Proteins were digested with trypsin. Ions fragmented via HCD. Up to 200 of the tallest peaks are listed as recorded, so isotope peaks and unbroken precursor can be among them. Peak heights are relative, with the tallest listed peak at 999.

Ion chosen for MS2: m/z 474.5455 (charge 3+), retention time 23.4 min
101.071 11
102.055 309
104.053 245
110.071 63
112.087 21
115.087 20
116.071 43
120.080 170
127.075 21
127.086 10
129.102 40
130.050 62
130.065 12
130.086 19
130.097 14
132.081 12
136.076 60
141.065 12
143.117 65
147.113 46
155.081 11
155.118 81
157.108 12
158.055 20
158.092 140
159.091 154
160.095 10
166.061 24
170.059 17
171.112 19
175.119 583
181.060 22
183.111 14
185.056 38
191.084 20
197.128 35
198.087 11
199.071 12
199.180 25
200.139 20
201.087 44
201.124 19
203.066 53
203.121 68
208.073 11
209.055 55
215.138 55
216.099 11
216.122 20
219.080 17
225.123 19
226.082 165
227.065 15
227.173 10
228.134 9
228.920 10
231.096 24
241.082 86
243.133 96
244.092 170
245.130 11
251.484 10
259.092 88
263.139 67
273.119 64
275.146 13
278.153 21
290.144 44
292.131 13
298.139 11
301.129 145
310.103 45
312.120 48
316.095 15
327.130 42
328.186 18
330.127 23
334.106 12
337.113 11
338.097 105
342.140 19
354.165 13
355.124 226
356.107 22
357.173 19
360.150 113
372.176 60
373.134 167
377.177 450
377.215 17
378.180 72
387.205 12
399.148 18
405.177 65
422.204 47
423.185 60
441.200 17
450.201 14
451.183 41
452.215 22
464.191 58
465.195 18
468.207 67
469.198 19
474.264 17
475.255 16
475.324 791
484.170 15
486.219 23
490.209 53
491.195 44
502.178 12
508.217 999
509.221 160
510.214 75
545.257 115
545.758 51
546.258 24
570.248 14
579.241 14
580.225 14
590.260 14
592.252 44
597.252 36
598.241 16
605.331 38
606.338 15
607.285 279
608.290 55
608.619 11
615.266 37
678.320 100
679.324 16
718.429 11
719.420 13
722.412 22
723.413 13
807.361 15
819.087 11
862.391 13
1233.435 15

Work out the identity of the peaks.
y1 +R = 175.119; y2 +D = 290.144; y3 +S = 377.177; y4 +M = 508.217; y5 +V = 607.285; y6 +A = 678.320; y7 +E = 807.361; b2 +EN = 244.092; b3 +E = 373.134; b4 +L = 486.219; b5 +E = 615.266; y1-H2O = 157.108; y1-NH3 = 158.092; y2-NH3 = 273.119; y3-NH3 = 360.150; y4-H2O = 490.209; y4-NH3 = 491.195; y5-NH3 = 590.260; b2-H2O = 226.082; b2-NH3 = 227.065; b3-H2O = 355.124; b3-NH3 = 356.107; b4-H2O = 468.207; b5-H2O = 597.252; a1 = 102.055; a2 = 216.099; int(AV-CO) = 143.117; int(AV) = 171.112; int(SD-H2O) = 185.056; int(MS-CO) = 191.084; int(EA) = 201.087; int(SD) = 203.066; int(EL-CO) = 215.138; int(MS) = 219.080; int(EL-H2O) = 225.123; int(EE-CO) = 231.096; int(EE-H2O) = 241.082; int(EL) = 243.133; int(EE) = 259.092; int(EEA-H2O) = 312.120; int(MSD-H2O) = 316.095; int(EEA) = 330.127; int(MSD) = 334.106; int(ELE-H2O) = 354.165; int(NEL) = 357.173; int(ELE) = 372.176; imm(M) = 104.053; imm(R-NH3) = 112.087; y3 M+1 = 378.180; y4 M+1 = 509.221; y5 M+1 = 608.290; y6 M+1 = 679.324

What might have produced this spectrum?
ENELEEAVMSDR (confidence 99%)